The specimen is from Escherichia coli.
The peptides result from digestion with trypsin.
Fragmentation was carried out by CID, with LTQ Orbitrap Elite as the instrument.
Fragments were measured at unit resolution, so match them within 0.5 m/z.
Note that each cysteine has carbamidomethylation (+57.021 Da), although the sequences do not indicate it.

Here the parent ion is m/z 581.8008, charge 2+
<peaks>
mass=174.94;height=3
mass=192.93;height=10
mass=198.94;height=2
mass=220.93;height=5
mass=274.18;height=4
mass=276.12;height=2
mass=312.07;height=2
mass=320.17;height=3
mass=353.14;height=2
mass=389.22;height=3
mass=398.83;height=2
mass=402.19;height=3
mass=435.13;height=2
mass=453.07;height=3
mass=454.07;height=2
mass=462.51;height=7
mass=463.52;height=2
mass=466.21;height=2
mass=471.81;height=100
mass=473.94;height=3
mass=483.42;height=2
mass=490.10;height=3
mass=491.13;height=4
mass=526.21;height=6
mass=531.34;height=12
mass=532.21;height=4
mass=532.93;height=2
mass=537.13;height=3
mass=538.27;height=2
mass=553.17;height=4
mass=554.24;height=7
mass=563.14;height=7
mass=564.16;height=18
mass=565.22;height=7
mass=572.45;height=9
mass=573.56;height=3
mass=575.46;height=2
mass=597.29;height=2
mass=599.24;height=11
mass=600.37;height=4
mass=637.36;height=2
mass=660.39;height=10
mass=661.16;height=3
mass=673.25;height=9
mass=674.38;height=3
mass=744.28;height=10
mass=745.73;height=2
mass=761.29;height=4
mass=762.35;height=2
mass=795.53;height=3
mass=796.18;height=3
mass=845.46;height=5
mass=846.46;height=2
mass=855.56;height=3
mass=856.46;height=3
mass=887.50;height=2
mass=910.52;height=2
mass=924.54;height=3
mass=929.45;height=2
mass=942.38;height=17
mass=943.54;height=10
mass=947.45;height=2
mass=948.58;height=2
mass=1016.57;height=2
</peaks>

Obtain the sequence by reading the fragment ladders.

Converting the precursor at m/z 581.8008 (2+) to neutral mass gives 1161.587 Da.

y series read C-terminus first; origin at water plus a proton (19.018):
y2 276.12: +257.10 = maybe A + W, or C(+57.02) + P, or E + K/Q, or R + T; order not shown
y3 389.22: +113.10 = L/I
y4 526.21: +136.99 = H
y5 673.25: +147.04 = F
y6 744.28: +71.03 = A
y7 845.46: +101.18 = T
y8 942.38: +96.92 = P
Difference between MH+ and the last y ion: 220.21 = maybe G + Y; order not shown

Start at 1.007 (a proton) and follow the b series from the N-terminus:
b2 220.93: +219.92 = maybe G + Y; order not shown
b? 490.10: +269.17 = maybe L/I + R; order not shown

The steps fix <gap 219.92>PTAFHL<gap 257.10>, where a mass stands for residues that they leave open. Leu and Ile weigh the same, so both are written L.

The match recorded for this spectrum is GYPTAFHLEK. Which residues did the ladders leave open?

GY accounts for the 219.92 gap (calc. 220.085).
EK accounts for the 257.10 gap (calc. 257.138).
The whole peptide comes to 1161.582 Da, against 1161.587 measured.

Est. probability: 99%
Assigned peaks: 276.12 -> y2; 389.22 -> y3; 526.21 -> y4; 673.25 -> y5; 744.28 -> y6; 845.46 -> y7; 942.38 -> y8; 471.81 -> y8++; 553.17 -> y9++; 220.93 -> b2; 490.10 -> b5; 192.93 -> a2; 572.45 -> precursor-H2O++; 674.38 -> y5 isotope; 846.46 -> y7 isotope; 943.54 -> y8 isotope